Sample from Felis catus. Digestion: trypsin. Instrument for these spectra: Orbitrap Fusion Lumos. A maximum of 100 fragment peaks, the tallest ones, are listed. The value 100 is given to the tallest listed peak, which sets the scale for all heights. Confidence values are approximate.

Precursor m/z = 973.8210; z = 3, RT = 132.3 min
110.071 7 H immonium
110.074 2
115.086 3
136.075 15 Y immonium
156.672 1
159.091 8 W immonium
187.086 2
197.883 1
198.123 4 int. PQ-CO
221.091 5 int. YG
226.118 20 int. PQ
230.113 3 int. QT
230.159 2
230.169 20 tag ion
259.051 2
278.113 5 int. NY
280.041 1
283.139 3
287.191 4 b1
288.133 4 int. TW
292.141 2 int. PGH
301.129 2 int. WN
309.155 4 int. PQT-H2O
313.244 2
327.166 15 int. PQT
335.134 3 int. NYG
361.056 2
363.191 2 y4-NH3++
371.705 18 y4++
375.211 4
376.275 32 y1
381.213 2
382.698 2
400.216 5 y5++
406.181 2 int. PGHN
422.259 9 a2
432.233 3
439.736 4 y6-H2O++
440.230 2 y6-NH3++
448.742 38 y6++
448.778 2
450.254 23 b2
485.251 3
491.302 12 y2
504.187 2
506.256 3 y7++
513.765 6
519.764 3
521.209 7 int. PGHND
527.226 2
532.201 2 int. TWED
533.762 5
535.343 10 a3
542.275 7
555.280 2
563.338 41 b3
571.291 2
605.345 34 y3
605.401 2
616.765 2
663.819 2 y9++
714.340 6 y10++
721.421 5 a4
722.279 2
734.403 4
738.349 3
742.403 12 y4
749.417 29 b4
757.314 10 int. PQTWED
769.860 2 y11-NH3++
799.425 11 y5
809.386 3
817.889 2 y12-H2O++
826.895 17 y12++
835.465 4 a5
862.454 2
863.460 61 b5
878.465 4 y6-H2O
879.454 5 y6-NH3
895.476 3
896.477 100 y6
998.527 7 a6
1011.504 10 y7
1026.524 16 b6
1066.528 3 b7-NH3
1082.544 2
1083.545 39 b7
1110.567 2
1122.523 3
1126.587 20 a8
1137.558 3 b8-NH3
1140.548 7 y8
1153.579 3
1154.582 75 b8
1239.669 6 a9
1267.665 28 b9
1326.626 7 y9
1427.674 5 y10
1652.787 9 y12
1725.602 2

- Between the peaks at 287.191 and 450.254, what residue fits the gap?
  A difference of 163.063 is observed; it matches tyrosine (Y), residue mass 163.063.

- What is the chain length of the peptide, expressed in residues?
  21 amino acid residues.

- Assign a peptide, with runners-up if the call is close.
  #1 (tmt)-GYIWNYGAIPQTWEDPGHNDK(tmt), probability 99%

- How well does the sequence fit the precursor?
  By calculation the m/z is 973.8204, which means an error of +0.6 ppm.

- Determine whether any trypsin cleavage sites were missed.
  Count: 0.

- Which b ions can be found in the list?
  b1, b2, b3, b4, b5, b6, b7, b8 and b9.